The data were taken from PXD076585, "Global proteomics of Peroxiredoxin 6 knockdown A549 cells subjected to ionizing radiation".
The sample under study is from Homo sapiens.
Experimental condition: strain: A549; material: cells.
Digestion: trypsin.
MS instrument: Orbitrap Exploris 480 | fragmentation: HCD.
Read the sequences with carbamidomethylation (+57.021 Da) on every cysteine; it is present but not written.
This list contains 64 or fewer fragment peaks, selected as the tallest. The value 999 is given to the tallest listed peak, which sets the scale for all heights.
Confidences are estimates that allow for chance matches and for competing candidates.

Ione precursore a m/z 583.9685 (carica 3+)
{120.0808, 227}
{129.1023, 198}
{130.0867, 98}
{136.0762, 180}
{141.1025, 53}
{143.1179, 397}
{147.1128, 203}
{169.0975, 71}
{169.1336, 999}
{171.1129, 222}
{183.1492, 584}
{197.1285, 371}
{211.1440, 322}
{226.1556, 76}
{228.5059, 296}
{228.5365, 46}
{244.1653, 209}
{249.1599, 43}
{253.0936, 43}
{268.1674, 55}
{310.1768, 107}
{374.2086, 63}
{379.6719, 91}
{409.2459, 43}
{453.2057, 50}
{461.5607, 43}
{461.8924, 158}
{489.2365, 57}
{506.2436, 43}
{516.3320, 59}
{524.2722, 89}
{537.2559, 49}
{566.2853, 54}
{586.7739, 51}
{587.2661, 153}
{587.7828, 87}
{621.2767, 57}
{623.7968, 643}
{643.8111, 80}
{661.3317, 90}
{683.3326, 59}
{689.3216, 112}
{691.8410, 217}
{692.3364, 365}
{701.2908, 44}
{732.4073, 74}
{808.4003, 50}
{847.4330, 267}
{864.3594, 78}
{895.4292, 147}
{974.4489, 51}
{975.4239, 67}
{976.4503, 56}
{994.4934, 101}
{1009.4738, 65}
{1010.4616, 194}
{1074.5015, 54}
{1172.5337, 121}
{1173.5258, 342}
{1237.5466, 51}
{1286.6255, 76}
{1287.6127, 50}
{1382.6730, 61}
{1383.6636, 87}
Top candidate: VAPVPLYN(+0.98)SFHDVYK
Confidence: very high, 98%
Calculated mass: 1748.8774 Da | Error: +3.6 ppm | Share of listed intensity explained: 37% | Bonds covered: 13 of 14 | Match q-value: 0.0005
Fragment matches: 120.0808 (Imm-F), 129.1023 (y1-18), 130.0867 (y1-17), 136.0762 (Imm-Y), 143.1179 (a2), 147.1128 (y1), 171.1129 (b2), 268.1674 (b3), 310.1768 (y2), 374.2086 (internal-PLY), 409.2459 (y3), 489.2365 (internal-PLYN(+0.98)), 524.2722 (y4), 587.2661 (y9^2), 643.8111 (y10^2), 661.3317 (y5), 683.3326 (y11-18^2), 692.3364 (y11^2), 808.4003 (y6), 895.4292 (y7), 1010.4616 (y8), 1173.5258 (y9), 1383.6636 (y11)